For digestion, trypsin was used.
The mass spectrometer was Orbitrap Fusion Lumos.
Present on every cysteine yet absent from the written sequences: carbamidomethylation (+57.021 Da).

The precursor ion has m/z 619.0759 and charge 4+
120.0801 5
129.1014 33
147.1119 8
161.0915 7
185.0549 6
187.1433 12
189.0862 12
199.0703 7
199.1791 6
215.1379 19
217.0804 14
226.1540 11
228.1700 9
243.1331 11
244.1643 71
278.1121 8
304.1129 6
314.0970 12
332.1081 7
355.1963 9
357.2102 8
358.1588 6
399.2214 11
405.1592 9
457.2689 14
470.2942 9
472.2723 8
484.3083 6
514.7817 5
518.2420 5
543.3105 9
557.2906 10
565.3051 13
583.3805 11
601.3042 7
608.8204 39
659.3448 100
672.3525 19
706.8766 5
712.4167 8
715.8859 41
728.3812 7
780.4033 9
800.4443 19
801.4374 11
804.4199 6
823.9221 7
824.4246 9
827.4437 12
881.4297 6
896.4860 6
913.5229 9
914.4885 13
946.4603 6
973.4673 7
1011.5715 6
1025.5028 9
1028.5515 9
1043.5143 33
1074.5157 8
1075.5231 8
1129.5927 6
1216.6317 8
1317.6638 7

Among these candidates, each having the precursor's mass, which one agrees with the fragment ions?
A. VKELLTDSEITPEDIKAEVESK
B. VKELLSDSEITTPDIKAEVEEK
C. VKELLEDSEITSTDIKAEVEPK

C.

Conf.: 99%
Peaks accounted for:
* 129.10 = y1-H2O
* 147.11 = y1
* 161.09 = internal TS-CO
* 187.14 = internal IT-CO
* 189.09 = internal TS
* 199.07 = internal SE-H2O
* 215.14 = internal IT
* 217.08 = internal SE
* 226.15 = y2-H2O
* 228.17 = b2
* 243.13 = internal EL
* 244.16 = y2
* 304.11 = internal STD
* 314.10 = internal EDS-H2O
* 332.11 = internal EDS
* 355.20 = y3-H2O
* 357.21 = b3
* 358.16 = internal LED
* 405.16 = internal TSTD
* 457.27 = y8++
* 470.29 = b4
* 472.27 = y4
* 484.31 = internal KELL
* 514.78 = y9++
* 565.31 = y10++
* 583.38 = b5
* 608.82 = y11++
* 659.34 = y12++
* 672.35 = y6
* 706.88 = y13-H2O++
* 712.42 = b6
* 715.89 = y13++
* 780.40 = y14++
* 800.44 = y7
* 823.92 = y15++
* 824.42 = y15++ isotope
* 827.44 = b7
* 881.43 = y16++
* 913.52 = y8
* 1025.50 = b9-H2O
* 1028.55 = y9
* 1043.51 = b9
* 1129.59 = y10
* 1216.63 = y11